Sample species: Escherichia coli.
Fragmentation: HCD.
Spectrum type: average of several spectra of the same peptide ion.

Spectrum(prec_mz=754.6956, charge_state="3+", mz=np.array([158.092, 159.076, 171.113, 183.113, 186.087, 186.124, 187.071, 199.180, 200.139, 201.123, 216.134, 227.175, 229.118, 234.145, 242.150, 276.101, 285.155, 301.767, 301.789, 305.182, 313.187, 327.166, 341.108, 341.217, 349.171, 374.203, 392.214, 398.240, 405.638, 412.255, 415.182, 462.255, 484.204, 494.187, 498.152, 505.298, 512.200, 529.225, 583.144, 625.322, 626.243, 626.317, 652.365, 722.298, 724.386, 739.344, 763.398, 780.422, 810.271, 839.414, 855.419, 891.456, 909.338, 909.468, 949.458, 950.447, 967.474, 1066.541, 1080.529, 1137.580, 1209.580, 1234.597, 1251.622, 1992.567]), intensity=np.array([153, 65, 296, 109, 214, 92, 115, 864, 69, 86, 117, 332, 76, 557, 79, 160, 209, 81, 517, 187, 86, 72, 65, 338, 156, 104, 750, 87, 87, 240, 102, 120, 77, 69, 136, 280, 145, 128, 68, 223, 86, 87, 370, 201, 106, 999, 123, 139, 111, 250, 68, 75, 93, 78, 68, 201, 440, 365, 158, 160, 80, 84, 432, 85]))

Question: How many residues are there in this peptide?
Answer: Residue count: 20.

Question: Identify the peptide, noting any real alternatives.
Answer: S[Phospho]M[Oxidation]ADGVKLINAVQDVYLDSK
Probability correct: 99%

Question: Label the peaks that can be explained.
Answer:
y2 +SK 234.145
y3 +D 349.171
y4 +L 462.255
y5 +Y 625.322
y6 +V 724.386
y7 +D 839.414
y8 +Q 967.474
y9 +V 1066.541
y10 +A 1137.580
y11 +N 1251.622
y11 2+ 626.317
y2-H2O 216.134
y8-H2O 949.458
y8-NH3 950.447
y11-NH3 1234.597
internal-NAV 285.155
internal-LIN 341.217
internal-INAV 398.240
internal-LINA 412.255

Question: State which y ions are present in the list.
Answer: y2, y3, y4, y5, y6, y7, y8, y9, y10 and y11.

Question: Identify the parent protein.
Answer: Fructose-bisphosphate aldolase class 1 (fbaB, P0A991), residues 327 to 346.

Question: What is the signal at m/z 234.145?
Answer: It is y2 at m/z 234.145: the last 2 residues (SK), charge 1+.